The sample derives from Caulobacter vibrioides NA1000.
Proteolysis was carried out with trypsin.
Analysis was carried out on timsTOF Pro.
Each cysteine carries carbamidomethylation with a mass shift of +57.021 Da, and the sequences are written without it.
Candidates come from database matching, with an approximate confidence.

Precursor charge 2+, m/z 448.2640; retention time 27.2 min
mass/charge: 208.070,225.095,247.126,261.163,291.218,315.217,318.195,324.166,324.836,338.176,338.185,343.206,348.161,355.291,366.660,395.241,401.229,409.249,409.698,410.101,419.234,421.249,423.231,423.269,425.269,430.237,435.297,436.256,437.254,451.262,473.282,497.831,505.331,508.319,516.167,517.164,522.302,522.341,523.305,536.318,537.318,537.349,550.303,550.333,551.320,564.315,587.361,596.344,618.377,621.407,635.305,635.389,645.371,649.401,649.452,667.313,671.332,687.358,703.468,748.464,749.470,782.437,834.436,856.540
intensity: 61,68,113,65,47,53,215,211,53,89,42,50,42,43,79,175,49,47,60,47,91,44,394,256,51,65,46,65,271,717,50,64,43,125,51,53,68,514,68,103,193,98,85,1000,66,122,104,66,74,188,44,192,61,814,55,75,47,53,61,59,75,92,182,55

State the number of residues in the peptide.
A total of 8 residues.

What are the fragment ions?
y(2) +VE at 247.13 | y(7) at 782.44 | b(4) at 451.26 | b(5) +V at 550.33 | b(6) +V at 649.40 | b(7) +V at 748.46 | y(5)-H2O at 564.32 | a(4) at 423.27 | a(6) at 621.41 | internal-SHV at 324.17 | internal-SHVV at 423.23

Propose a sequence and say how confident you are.
LLSHVVVE
How sure: 95%
Next best: -

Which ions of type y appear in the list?
y2 and y7.

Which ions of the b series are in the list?
b4, b5, b6 and b7.

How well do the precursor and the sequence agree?
The m/z should be 448.2660 in theory, so the error is -4.5 ppm.

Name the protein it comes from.
Acyl-[acyl-carrier-protein]--UDP-N-acetylglucosamine O-acyltransferase (lpxA, B8GWR1), residues 39 to 46.